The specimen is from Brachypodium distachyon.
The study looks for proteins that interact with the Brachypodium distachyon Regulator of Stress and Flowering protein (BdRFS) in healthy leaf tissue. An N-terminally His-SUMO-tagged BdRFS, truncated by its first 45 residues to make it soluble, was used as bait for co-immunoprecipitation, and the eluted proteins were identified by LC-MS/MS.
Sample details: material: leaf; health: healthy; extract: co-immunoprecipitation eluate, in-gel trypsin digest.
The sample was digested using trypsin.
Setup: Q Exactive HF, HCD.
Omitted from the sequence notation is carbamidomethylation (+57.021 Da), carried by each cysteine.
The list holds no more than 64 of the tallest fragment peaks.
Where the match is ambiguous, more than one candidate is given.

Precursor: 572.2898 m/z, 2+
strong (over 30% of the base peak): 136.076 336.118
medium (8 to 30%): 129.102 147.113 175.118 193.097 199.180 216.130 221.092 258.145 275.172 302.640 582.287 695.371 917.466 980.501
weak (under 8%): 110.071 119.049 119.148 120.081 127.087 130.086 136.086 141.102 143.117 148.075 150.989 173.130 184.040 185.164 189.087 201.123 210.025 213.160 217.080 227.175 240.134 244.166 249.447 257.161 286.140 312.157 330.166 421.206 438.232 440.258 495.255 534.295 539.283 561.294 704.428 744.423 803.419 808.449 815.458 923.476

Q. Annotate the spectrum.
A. 147.113 -> y1; 275.172 -> y2; 438.232 -> y3; 495.255 -> y4; 582.287 -> y5; 695.371 -> y6; 808.449 -> y7; 923.476 -> y8; 980.501 -> y9; 221.092 -> b2; 336.118 -> b3; 129.102 -> y1-H2O; 130.086 -> y1-NH3; 257.161 -> y2-H2O; 258.145 -> y2-NH3; 421.206 -> y3-NH3; 193.097 -> a2; 173.130 -> internal LS-CO; 199.180 -> internal LL-CO; 201.123 -> internal LS; 227.175 -> internal LL; 286.140 -> internal GDL; 136.076 -> imm Y

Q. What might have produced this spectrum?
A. YGDLLSGYQK 99%